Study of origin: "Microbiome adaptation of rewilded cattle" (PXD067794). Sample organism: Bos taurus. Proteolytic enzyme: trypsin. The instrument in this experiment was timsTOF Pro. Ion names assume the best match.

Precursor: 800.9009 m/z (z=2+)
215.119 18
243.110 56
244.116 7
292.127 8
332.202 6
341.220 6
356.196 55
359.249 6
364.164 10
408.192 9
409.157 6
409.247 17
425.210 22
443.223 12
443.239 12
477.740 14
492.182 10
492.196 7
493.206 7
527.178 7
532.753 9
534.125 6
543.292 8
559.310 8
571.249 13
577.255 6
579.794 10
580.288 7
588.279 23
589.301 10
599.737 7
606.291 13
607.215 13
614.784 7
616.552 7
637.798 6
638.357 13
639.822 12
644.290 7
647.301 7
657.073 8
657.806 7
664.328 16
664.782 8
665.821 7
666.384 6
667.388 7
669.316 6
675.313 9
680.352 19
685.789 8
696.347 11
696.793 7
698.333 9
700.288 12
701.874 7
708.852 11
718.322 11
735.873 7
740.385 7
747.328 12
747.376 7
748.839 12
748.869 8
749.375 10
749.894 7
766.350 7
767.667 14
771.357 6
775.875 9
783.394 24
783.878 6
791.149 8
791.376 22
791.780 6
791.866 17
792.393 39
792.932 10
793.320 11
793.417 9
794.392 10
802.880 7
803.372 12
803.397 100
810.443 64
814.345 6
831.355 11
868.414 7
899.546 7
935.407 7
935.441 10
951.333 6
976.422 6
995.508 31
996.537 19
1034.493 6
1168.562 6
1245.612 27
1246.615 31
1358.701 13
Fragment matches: 409.247 -> y3; 666.384 -> y6; 810.443 -> y8; 995.508 -> y10; 579.794 -> y11^2; 1245.612 -> y12; 1358.701 -> y13; 243.110 -> b2; 356.196 -> b3; 443.223 -> b4; 606.291 -> b5; 791.376 -> b7; 935.407 -> b9; 793.417 -> y8-NH3; 425.210 -> b4-H2O; 588.279 -> b5-H2O; 831.355 -> b8-NH3; 792.393 -> precursor-NH3^2; 1246.615 -> y12 isotope
Candidate: NQISYGQGSGTVVYK
Reliability: 99%
Elemental formula: C70H109N19O24
Theoretical neutral mass: 1599.7893 Da
Explained intensity: 36%
Cleavages seen: 7 of 14
From protein: Olfactomedin 4 (OLFM4, F1MVJ8)
Protein positions: 351-365
Species: Bos taurus
Neutral mass: 1599.787 Da
Specificity: one end was not made by the enzyme
Stretches of unproven order: N1-Q2, G6-Q7, G8-S9, G10-V12, V13-K15